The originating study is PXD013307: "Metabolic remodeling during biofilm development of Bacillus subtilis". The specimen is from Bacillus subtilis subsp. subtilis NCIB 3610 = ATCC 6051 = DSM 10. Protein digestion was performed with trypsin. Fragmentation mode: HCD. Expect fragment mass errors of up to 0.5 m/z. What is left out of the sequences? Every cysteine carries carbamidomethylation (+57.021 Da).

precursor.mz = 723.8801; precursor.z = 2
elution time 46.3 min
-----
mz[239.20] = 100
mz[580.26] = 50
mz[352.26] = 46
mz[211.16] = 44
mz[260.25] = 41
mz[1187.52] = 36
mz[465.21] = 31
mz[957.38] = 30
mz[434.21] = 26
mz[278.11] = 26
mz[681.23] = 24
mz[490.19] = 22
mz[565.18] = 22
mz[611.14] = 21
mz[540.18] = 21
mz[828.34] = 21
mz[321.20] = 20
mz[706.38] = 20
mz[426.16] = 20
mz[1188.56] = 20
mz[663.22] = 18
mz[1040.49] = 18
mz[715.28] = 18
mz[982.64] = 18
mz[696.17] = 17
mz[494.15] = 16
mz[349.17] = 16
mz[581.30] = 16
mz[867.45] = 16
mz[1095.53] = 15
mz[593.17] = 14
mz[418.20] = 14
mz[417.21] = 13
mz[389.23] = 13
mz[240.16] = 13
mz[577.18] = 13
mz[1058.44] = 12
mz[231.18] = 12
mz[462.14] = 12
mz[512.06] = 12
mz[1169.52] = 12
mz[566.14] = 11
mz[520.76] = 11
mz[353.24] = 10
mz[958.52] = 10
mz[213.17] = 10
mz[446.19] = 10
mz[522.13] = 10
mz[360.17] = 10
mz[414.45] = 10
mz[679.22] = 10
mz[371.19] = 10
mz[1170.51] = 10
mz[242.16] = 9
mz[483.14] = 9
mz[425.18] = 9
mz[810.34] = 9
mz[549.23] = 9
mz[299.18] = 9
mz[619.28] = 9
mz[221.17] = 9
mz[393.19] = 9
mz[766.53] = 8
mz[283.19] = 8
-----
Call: unidentified
Observed mass: 1445.746 Da